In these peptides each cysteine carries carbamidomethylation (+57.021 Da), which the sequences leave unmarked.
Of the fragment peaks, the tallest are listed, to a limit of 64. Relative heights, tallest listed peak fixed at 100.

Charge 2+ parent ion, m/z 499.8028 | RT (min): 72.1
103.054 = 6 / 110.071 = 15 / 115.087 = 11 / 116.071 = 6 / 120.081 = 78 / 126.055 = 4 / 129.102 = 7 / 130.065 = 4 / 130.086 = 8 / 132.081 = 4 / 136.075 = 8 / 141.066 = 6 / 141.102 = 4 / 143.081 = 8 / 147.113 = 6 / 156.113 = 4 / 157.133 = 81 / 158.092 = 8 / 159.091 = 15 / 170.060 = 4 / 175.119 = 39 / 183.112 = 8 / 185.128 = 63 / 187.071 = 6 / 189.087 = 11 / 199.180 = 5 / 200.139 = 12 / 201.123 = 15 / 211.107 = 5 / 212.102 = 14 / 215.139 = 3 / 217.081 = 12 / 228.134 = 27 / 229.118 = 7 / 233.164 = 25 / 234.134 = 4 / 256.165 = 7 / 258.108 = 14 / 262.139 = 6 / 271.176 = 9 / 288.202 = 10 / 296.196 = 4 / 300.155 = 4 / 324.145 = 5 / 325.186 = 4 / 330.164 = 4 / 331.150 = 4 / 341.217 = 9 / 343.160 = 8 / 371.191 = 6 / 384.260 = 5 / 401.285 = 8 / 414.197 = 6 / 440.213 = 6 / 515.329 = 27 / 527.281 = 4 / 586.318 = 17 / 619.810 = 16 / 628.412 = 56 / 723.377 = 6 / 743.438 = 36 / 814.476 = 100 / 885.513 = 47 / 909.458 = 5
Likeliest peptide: LAADLNLLR
ID confidence: 99%
Runners-up: none
Mods: none | Molecular formula: C44H79N13O13 | Calculated monoisotopic mass: 997.5920 Da | Explained intensity: 64% | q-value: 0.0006 | Observed mass: 997.591 Da | Order taken from the database: none
Fragment annotation: 175.119 y_1+, 288.202 y_2+, 401.285 y_3+, 515.329 y_4+, 628.412 y_5+, 743.438 y_6+, 814.476 y_7+, 885.513 y_8+, 185.128 b_2+, 256.165 b_3+, 371.191 b_4+, 158.092 y_1-NH3+, 271.176 y_2-NH3+, 384.260 y_3-NH3+, 157.133 a_2+, 115.087 int. AA-CO, 143.081 int. AA, 187.071 int. AD, 200.139 int. LN-CO, 201.123 int. DL-CO, 228.134 int. LN, 229.118 int. DL, 258.108 int. AAD, 300.155 int. ADL, 341.217 int. LNL, 343.160 int. DLN, 414.197 int. ADLN

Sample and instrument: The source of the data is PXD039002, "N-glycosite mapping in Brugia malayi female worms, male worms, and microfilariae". Source organism: Brugia malayi. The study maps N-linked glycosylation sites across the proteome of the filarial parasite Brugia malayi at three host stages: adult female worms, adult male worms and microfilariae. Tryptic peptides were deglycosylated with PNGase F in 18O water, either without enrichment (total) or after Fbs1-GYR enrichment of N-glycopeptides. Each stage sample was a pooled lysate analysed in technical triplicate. Sample conditions: material: microfilariae; time: microfilariae; treatment: PNGase F deglycosylation in 18O water; extract: total tryptic peptides (no enrichment). Digested with trypsin. Fragment spectra were generated by HCD and measured on Q Exactive.